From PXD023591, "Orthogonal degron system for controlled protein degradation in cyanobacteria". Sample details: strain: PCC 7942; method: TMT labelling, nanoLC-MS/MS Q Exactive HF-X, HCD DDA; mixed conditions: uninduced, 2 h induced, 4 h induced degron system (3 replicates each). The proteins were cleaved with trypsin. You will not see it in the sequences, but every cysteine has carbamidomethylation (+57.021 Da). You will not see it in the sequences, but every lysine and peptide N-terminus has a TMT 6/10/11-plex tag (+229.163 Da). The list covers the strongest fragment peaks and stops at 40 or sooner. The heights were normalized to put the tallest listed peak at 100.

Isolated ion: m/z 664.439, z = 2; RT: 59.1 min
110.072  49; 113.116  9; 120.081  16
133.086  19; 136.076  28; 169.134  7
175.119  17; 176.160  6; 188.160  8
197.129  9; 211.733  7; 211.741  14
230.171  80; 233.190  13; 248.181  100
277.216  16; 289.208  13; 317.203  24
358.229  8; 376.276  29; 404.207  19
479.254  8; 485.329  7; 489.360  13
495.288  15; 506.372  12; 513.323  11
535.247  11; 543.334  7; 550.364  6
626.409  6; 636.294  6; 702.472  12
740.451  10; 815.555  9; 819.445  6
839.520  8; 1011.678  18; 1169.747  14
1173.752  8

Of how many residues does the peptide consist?
A total of 8 residues.

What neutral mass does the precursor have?
Taking the proton mass 1.00728 off the m/z and then multiplying by 2 gives 1326.863 Da.

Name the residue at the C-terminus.
K, lysine.

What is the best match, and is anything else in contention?
SPVLNVLK
Confidence: 99%

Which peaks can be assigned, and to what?
376.276,y1
489.360,y2
702.472,y4
815.555,y5
1011.678,y7
317.203,b1
513.323,b3
626.409,b4
740.451,b5
839.520,b6
289.208,a1
485.329,a3
230.171,intact tag

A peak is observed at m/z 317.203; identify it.
What appears at m/z 317.203 is b1, namely the first residue (S), charge 1+.

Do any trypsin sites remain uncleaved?
There are none.

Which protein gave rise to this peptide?
Magnesium protoporphyrin IX methyltransferase (sek0031, Q8GMR1), residues 166 to 173 (shared; other genes: 1).

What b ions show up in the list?
b1, b3, b4, b5 and b6.